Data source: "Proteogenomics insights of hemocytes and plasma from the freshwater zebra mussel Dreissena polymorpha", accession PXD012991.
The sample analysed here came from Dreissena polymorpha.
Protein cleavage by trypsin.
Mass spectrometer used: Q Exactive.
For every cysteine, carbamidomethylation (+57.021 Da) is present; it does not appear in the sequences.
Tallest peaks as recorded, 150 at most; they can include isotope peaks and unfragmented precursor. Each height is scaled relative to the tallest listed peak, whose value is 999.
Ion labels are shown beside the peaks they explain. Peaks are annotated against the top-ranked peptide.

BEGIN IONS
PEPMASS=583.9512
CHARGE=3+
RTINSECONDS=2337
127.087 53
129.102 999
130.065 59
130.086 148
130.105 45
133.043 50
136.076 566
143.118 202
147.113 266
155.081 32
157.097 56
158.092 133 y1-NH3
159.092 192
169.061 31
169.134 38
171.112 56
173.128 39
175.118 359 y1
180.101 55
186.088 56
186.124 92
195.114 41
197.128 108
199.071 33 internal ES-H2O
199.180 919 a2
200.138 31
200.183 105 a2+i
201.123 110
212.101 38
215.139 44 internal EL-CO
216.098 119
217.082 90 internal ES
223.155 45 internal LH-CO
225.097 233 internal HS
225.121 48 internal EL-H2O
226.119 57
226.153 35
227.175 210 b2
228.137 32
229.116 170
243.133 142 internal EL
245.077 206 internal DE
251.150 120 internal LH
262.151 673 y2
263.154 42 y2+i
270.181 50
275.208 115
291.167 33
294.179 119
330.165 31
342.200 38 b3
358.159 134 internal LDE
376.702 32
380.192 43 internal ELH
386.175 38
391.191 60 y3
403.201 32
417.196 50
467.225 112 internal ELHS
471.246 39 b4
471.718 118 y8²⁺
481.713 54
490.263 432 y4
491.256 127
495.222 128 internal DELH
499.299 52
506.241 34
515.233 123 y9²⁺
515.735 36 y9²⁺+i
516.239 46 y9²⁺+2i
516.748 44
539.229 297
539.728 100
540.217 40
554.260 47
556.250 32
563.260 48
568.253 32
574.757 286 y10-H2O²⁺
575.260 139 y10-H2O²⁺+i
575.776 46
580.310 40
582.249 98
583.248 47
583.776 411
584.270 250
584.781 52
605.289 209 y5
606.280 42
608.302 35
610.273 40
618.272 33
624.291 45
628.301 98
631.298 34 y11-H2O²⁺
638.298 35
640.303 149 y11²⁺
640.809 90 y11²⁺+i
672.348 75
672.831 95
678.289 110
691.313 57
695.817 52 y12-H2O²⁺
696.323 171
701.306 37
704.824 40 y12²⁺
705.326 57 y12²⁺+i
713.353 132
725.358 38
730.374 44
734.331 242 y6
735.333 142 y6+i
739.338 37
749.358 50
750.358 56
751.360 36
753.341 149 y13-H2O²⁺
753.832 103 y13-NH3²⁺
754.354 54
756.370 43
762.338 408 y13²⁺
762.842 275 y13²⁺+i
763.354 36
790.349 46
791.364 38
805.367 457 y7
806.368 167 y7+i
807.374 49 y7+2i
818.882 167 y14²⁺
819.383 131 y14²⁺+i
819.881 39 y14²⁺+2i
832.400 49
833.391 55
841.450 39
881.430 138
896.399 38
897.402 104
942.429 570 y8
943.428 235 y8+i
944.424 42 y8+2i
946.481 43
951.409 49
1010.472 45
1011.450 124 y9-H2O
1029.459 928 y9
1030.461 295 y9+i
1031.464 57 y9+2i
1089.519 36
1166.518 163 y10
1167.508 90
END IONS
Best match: LLDELHSHAEDVESR
P(correct): 99%
PTMs: none | Theoretical neutral mass: 1748.8329 Da | Bond coverage: 14 of 14 | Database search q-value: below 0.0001 | Neutral mass: 1748.832 Da | Residues whose order the peaks leave open: none